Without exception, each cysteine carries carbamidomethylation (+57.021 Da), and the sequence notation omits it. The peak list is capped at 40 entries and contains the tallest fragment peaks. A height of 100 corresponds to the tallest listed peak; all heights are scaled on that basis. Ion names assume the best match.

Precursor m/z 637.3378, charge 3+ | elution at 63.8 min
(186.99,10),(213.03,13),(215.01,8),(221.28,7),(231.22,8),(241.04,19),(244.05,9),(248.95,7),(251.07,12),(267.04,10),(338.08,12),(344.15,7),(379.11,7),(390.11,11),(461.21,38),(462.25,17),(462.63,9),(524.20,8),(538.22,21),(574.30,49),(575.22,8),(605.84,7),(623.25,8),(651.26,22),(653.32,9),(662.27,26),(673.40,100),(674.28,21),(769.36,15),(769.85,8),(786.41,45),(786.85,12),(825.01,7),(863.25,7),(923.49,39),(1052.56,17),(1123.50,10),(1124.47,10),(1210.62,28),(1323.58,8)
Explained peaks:
186.99 → b4++
215.01 → y2-NH3
231.22 → y5++
244.05 → b3
390.11 → y4
461.21 → y5
462.63 → y9++
574.30 → y6
575.22 → y6 M+1
605.84 → y12++
653.32 → y13-H2O++
662.27 → y13++
673.40 → y7
674.28 → y7 M+1
769.85 → y15++
786.41 → y8
825.01 → y16-H2O++
923.49 → y9
1052.56 → y10
1123.50 → y11
1210.62 → y12
1323.58 → y13
Suggested sequence: GGEETLLSAEHIVIATGGR
Confidence in the match: 0.99
Theoretical neutral mass: 1908.9905 Da; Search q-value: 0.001; Observed mass: 1908.992 Da

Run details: The enzyme used for digestion was trypsin. MS2 fragmentation method: HCD. Fragment tolerance: 0.5 m/z.